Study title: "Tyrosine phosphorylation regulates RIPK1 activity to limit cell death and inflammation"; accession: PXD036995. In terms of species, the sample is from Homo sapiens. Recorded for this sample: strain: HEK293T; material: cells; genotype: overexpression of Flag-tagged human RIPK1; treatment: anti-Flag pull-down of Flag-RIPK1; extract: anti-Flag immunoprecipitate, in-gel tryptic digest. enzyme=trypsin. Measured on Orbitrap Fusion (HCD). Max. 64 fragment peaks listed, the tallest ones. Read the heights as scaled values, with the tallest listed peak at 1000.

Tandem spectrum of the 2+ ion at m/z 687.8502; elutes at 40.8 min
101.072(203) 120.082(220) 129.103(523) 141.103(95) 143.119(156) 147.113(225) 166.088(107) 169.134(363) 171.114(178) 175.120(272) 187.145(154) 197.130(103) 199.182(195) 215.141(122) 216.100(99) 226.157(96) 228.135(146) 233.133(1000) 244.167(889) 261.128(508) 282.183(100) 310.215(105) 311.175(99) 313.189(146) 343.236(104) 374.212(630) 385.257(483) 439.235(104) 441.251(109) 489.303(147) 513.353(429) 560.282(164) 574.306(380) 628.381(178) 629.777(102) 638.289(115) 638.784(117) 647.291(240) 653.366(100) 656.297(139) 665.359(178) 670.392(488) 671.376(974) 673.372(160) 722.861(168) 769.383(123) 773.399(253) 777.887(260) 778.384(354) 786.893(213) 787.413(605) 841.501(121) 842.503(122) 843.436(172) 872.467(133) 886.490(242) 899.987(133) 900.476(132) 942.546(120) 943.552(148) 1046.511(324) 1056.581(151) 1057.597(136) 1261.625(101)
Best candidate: LGGTC(+57.02)VNVGC(+71.04)VPK (prob. 75%)
Fragment ions: 129.10 [y1-H2O]; 143.12 [a2]; 147.11 [y1]; 171.11 [b2]; 216.10 [internal GGT]; 226.16 [y2-H2O]; 228.14 [b3]; 244.17 [y2]; 311.18 [b4-H2O]; 313.19 [internal VNV]; 343.24 [y3]; 574.31 [y5]; 673.37 [y6]; 787.41 [y7]; 886.49 [y8]; 1046.51 [y9]; 1261.63 [y12]